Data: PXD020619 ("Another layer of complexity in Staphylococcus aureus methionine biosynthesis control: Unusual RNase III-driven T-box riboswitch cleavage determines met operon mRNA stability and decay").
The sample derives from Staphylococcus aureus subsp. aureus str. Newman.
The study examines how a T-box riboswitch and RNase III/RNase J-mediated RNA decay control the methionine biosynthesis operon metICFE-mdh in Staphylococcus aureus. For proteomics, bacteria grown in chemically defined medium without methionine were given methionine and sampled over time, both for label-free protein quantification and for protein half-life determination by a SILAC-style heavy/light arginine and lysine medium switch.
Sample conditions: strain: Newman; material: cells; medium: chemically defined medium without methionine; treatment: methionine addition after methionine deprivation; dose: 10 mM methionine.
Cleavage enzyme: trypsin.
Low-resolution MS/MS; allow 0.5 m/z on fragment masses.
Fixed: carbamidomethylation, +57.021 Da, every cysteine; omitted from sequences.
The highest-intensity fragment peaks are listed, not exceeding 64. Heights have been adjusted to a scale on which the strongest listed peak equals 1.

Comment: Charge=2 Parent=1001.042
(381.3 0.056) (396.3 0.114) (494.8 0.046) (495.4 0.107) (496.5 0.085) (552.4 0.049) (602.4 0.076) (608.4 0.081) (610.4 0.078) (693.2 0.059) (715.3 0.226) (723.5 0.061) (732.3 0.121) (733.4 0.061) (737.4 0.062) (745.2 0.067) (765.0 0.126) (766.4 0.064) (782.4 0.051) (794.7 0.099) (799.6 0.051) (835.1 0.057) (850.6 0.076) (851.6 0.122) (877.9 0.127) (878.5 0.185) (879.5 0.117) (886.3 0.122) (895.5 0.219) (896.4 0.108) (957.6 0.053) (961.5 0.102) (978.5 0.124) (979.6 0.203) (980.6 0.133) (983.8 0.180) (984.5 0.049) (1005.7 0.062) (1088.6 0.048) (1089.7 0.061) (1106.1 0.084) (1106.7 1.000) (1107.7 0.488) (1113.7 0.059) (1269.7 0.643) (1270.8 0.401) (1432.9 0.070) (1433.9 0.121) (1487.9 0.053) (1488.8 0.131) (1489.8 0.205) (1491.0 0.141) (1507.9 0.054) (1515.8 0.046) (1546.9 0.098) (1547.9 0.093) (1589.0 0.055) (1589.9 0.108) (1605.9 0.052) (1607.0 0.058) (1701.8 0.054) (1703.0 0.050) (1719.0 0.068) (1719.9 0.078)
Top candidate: IVLENYYTPNGEIVIQK(+8.01), 0.99
Molecular formula: C86[13C]6H145N19[15N]2O28; Theoretical neutral mass: 2000.0710 Da; Explained intensity: 70%; Cleavages seen: 10 of 16; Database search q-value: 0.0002; Measured neutral mass: 2000.069 Da
Annotated peaks:
396.3	y3
495.4	y4
552.4	b5-NH3
608.4	y5
715.3	b6-NH3
737.4	y6
765.0	y13-H2O^2
794.7	y7
878.5	b7-NH3
879.5	b7-NH3+i
895.5	b7
896.4	b7+i
978.5	b8-H2O
979.6	b8-NH3
980.6	b8-NH3+i
1005.7	y9
1088.6	y10-H2O
1089.7	y10-NH3
1106.7	y10
1107.7	y10+i
1269.7	y11
1270.8	y11+i
1488.8	b13-H2O
1489.8	b13-NH3
1491.0	b13-NH3+i
1546.9	y13
1547.9	y13+i
1605.9	b14
1607.0	b14+i
1701.8	b15-NH3
1719.0	b15
1719.9	b15+i